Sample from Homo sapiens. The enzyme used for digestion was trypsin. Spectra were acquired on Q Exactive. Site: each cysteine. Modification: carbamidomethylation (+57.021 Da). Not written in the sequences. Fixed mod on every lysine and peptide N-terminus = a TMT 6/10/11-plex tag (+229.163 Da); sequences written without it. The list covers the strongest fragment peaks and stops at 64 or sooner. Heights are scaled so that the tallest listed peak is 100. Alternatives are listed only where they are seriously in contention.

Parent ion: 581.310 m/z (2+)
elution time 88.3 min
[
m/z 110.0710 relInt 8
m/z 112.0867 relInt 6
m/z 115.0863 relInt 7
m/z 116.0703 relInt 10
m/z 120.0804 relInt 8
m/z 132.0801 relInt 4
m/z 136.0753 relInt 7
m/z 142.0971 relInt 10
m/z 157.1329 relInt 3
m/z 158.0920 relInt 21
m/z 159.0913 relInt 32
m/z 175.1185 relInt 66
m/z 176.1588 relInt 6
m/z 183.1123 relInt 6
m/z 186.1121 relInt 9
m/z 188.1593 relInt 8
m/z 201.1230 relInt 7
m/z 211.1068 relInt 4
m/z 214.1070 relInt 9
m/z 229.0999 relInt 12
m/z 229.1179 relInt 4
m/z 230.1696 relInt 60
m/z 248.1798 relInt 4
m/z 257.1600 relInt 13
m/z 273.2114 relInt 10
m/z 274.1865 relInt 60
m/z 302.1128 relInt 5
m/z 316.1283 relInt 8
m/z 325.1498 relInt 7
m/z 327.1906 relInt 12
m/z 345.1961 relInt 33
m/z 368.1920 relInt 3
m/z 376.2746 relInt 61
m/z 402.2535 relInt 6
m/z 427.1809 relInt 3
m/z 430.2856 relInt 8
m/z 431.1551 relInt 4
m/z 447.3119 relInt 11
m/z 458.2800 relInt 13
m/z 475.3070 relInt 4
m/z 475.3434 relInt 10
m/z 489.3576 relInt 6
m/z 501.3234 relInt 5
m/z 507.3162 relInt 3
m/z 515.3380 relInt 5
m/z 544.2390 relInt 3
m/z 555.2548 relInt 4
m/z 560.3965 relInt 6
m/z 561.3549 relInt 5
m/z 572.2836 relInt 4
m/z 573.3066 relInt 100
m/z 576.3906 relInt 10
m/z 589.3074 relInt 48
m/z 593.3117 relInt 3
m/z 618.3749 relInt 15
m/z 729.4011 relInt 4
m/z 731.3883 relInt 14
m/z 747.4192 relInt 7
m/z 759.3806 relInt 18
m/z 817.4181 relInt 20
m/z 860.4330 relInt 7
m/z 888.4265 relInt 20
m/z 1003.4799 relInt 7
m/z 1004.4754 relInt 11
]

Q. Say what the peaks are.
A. b3 (573.3066), y1 (175.1185), whole tag (230.1696), y2 (274.1865), y4 (589.3074), b1 (345.1961), immonium W (159.0913), y1-NH3 (158.0920), b5 (888.4265), y6 (817.4181), b4 (759.3806), a4 (731.3883), b2 (458.2800), y2-NH3 (257.1600), WE internal (316.1283), a2 (430.2856), a5 (860.4330), LD-CO internal (201.1230), immonium R-NH3 (112.0867), DW internal (302.1128), LD internal (229.1179), DWE internal (431.1551), y4-NH3 (572.2836), LDWE internal (544.2390)

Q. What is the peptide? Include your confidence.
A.
1. DLDWEVR (0.99)

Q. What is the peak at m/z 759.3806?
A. That's b4 at m/z 759.3806, in other words the first 4 residues (DLDW), charge 1+.

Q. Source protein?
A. Integrator complex assembly factor BRAT1 (BRAT1, Q6PJG6), residues 645 to 651.

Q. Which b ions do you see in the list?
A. b1, b2, b3, b4 and b5.

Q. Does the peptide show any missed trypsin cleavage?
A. Zero.